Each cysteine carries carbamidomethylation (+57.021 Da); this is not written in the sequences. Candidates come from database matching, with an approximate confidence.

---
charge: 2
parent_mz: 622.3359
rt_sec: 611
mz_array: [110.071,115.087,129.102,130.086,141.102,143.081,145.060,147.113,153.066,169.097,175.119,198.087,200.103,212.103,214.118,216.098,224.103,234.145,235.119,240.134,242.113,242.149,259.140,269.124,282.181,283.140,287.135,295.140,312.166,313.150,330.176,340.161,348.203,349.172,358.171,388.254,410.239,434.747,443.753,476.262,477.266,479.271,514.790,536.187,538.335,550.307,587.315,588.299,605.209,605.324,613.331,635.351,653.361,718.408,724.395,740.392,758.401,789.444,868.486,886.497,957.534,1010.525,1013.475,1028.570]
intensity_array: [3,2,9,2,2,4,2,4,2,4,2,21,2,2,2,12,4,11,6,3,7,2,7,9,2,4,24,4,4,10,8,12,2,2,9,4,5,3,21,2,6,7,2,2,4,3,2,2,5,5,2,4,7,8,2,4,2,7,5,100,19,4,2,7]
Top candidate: GSAAAPALQKDSK
ID confidence: 99%
Modifications: none; Chemical formula: C52H90N16O19; Calculated mass: 1242.6568 Da; Error: +0.3 ppm; Matched intensity: 82%; Bonds covered: 11 of 12; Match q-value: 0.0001; Measured neutral mass: 1242.657 Da; Residues whose order the peaks leave open: G1-S2
Identified fragments:
mz,ion
115.087,internal AA-28
129.102,y_1-18
130.086,y_1-17
141.102,internal AP-28
143.081,internal AA
145.060,b_2
147.113,y_1
169.097,internal AP
198.087,b_3-18
214.118,internal AAA
216.098,b_3
234.145,y_2
240.134,internal AAP
242.149,internal LQ
259.140,a_4
269.124,b_4-18
282.181,internal PAL
287.135,b_4
330.176,a_5
340.161,b_5-18
349.172,y_3
358.171,b_5
410.239,internal PALQ
434.747,y_8-18(2+)
443.753,y_8(2+)
477.266,y_4
479.271,y_9(2+)
514.790,y_10(2+)
538.335,internal PALQK
550.307,y_11(2+)
587.315,y_5-18
588.299,y_5-17
605.324,y_5
613.331,precursor-18(2+)
653.361,internal PALQKD
718.408,y_6
789.444,y_7
868.486,y_8-18
886.497,y_8
957.534,y_9
1010.525,b_11
1028.570,y_10

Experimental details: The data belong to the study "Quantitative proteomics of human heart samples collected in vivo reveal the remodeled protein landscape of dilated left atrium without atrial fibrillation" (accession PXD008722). Species of origin: Homo sapiens. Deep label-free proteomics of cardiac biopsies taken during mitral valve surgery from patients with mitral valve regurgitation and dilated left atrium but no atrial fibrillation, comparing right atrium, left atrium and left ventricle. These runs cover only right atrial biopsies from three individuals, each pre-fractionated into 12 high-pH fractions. The sample: material: right atrium biopsy; clinical group: mitral valve regurgitation; fraction: 2. Proteolysis was carried out with trypsin. The peptide ions were fragmented by HCD; the mass spectrometer was Q Exactive.